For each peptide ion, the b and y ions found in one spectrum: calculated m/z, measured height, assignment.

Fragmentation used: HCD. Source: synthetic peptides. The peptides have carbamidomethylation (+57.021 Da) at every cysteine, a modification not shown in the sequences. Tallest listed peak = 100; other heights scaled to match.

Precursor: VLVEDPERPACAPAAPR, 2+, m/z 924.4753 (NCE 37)
175.119 / 6 = y1
213.160 / 20 = b2
272.172 / 8 = y2
312.228 / 2 = b3
343.209 / 2 = y3
455.732 / 1 = y9(2+)
511.299 / 7 = y5
533.782 / 11 = y10(2+)
556.298 / 1 = b5
582.336 / 3 = y6
646.830 / 100 = y12(2+)
704.344 / 4 = y13(2+)
742.366 / 2 = y7
813.404 / 2 = y8
910.456 / 28 = y9
938.494 / 3 = b8
1266.615 / 1 = b11
1337.652 / 2 = b12
1505.742 / 1 = b14
1576.779 / 2 = b15

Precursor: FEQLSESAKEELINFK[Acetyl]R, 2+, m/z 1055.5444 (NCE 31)
277.118 / 13 = b2
405.177 / 100 = b3
518.261 / 11 = b4
606.336 / 47 = y4
719.420 / 38 = y5
796.918 / 41 = y13(2+)
832.504 / 13 = y6
853.460 / 39 = y14(2+)
917.489 / 47 = y15(2+)
961.547 / 63 = y7
982.010 / 15 = y16(2+)
1090.589 / 64 = y8
1218.684 / 74 = y9
1289.721 / 46 = y10
1376.753 / 99 = y11
1505.796 / 54 = y12
1592.828 / 80 = y13
1705.912 / 13 = y14

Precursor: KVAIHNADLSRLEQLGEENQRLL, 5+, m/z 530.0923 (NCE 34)
132.102 / 46 = y1
228.171 / 6 = b2
245.186 / 12 = y2
265.176 / 2 = y4(2+)
275.179 / 8 = b5(2+)
299.208 / 2 = b3
332.200 / 21 = b6(2+)
367.719 / 15 = b7(2+)
401.287 / 29 = y3
402.563 / 4 = b11(3+)
412.292 / 7 = b4
425.233 / 18 = b8(2+)
440.258 / 2 = b12(3+)
481.775 / 5 = b9(2+)
483.272 / 33 = b13(3+)
525.291 / 4 = b10(2+)
525.958 / 100 = b14(3+)
529.346 / 42 = y4
549.351 / 11 = b5
563.653 / 7 = b15(3+)
582.660 / 9 = b16(3+)
603.341 / 5 = b11(2+)
625.674 / 2 = b17(3+)
643.389 / 46 = y5
659.883 / 5 = b12(2+)
724.404 / 46 = b13(2+)
772.431 / 16 = y6
788.434 / 76 = b14(2+)
801.423 / 4 = b21(3+)
844.976 / 7 = b15(2+)
849.458 / 5 = b8
873.487 / 20 = b16(2+)
901.474 / 4 = y7
938.008 / 5 = b17(2+)

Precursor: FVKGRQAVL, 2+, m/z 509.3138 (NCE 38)
132.102 / 7 = y1
231.170 / 2 = y2
247.144 / 7 = b2
358.714 / 4 = b6(2+)
386.245 / 14 = y7(2+)
394.232 / 7 = b7(2+)
430.266 / 8 = y4
435.780 / 4 = y8(2+)
443.767 / 2 = b8(2+)
586.367 / 2 = y5
588.362 / 2 = b5
643.389 / 48 = y6
716.420 / 2 = b6
771.484 / 100 = y7
787.457 / 10 = b7
870.552 / 13 = y8
886.526 / 2 = b8